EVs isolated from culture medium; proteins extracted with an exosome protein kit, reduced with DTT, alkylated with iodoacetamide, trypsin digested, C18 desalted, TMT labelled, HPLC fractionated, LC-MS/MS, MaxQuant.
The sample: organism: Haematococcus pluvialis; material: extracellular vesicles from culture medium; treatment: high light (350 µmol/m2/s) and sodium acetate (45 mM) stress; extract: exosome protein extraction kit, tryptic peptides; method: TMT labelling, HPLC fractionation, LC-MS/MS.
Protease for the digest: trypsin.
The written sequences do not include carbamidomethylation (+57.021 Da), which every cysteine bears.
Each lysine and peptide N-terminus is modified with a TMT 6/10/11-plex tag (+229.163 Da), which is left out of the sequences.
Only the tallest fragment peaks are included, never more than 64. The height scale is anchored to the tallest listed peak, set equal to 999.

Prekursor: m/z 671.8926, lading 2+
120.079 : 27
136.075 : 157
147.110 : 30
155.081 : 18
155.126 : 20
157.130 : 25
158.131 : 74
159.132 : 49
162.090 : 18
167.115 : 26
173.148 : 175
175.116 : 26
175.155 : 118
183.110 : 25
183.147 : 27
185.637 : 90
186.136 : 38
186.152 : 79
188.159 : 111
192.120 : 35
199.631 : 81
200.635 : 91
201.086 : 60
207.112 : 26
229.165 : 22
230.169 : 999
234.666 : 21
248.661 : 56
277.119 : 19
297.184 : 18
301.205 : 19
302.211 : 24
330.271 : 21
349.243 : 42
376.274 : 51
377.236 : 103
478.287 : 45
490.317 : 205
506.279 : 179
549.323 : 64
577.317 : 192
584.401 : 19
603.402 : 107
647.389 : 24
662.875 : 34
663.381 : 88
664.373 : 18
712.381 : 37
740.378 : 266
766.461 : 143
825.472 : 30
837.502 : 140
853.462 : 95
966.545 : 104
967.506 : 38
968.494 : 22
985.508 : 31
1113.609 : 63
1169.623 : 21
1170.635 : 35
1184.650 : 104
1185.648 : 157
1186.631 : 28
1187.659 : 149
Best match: FEAYINK (very high, 99%)
Modifications: only the fixed ones
Elemental formula: C58[13C]8H101N11[15N]2O16
Calculated mass: 1341.7698 Da
Precursor mass error: +0.6 ppm
Explained intensity: 59%
Bond coverage: 6 of 6
Measured neutral mass: 1341.771 Da
Annotation: [(120.079, "F immonium"), (136.075, "Y immonium"), (230.169, "whole tag"), (349.243, "a1"), (376.274, "y1"), (377.236, "b1"), (478.287, "a2"), (490.317, "y2"), (506.279, "b2"), (549.323, "a3"), (577.317, "b3"), (603.402, "y3"), (663.381, "p-NH3^2"), (712.381, "a4"), (740.378, "b4"), (766.461, "y4"), (825.472, "a5"), (837.502, "y5"), (853.462, "b5"), (966.545, "y6"), (967.506, "b6")]